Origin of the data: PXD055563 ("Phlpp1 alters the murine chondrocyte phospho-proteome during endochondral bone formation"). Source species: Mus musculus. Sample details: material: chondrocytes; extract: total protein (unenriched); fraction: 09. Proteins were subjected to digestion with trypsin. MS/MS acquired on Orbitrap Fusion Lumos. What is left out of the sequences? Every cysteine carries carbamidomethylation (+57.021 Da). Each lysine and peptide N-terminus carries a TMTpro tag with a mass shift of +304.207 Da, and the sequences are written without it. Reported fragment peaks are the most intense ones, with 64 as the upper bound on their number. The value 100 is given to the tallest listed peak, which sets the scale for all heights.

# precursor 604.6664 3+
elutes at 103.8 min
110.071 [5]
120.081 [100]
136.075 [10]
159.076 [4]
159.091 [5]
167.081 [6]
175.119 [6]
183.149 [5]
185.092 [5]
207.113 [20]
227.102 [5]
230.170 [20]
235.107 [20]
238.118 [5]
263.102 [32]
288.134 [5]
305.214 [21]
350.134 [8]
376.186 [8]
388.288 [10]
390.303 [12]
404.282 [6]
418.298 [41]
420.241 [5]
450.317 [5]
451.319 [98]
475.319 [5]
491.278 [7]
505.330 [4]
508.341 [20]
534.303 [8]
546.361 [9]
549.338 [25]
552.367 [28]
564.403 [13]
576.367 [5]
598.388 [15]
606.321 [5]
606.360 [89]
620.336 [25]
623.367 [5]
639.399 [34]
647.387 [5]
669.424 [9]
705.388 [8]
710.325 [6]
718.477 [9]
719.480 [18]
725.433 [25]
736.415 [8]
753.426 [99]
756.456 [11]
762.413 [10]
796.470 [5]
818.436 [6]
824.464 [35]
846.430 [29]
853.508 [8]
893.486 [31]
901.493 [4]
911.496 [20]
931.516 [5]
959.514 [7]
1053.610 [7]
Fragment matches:
* 120.08 = immonium F
* 753.43 = b4+
* 451.32 = y1+
* 606.36 = b3+
* 418.30 = b1+
* 824.46 = b5+
* 639.40 = y3+
* 263.10 = internal FD
* 893.49 = b6-H2O+
* 552.37 = y2+
* 725.43 = a4+
* 549.34 = b2+
* 305.21 = whole tag
* 911.50 = b6+
* 207.11 = internal SF-CO
* 235.11 = internal SF
* 390.30 = a1+
* 736.42 = y4-H2O+
* 350.13 = internal SFD
* 796.47 = a5+
* 901.49 = y5+
* 159.08 = internal AS
First choice: LMGFASFDSTK
Reliability: 0.99
Other contenders: none found
Modified residues: only the fixed ones | Error: -0.6 ppm | Bond coverage: 9 of 10 | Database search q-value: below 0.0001 | Taxon: Mus musculus | Precursor neutral mass: 1810.977 Da